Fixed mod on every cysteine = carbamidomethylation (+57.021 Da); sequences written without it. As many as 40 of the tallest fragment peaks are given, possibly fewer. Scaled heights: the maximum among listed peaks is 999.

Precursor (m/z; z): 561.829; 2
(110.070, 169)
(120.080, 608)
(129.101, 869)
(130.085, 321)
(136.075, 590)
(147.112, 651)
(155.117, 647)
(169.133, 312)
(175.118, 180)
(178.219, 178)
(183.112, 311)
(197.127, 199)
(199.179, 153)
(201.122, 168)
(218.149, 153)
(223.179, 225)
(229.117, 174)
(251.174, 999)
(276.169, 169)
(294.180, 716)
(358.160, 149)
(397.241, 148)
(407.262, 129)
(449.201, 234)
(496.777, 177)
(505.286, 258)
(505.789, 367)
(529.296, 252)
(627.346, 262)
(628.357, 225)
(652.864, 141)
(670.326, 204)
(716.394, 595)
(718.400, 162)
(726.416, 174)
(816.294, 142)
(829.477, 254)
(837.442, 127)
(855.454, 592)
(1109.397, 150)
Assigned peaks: 147.112 = y1+, 294.180 = y2+, 407.262 = y3+, 627.346 = y5+, 726.416 = y6+, 855.454 = y7+, 397.241 = b3+, 716.394 = b6+, 829.477 = b7+, 129.101 = y1-H2O+, 130.085 = y1-NH3+, 276.169 = y2-H2O+, 837.442 = y7-H2O+, 251.174 = b2-NH3+, 201.122 = internal EV-CO, 229.117 = internal EV, 449.201 = internal EVYG, 120.080 = Imm-F, 136.075 = Imm-Y
Candidate: (+26.02)-IKEVYGIFK, probable, 90%
Intensity explained: 62% | Bonds covered: 6 of 8 | Organism: Flavobacterium johnsoniae

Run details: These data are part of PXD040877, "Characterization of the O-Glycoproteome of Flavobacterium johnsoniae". Sample origin: Flavobacterium johnsoniae UW101. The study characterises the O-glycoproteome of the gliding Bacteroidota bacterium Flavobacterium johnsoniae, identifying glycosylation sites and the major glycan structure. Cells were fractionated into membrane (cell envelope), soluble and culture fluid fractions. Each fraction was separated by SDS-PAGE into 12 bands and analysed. Sample conditions: strain: UW101; material: soluble fraction; extract: SDS-PAGE gel bands, trypsin digest. Cleavage enzyme: trypsin. Acquisition was done on Orbitrap Fusion Lumos.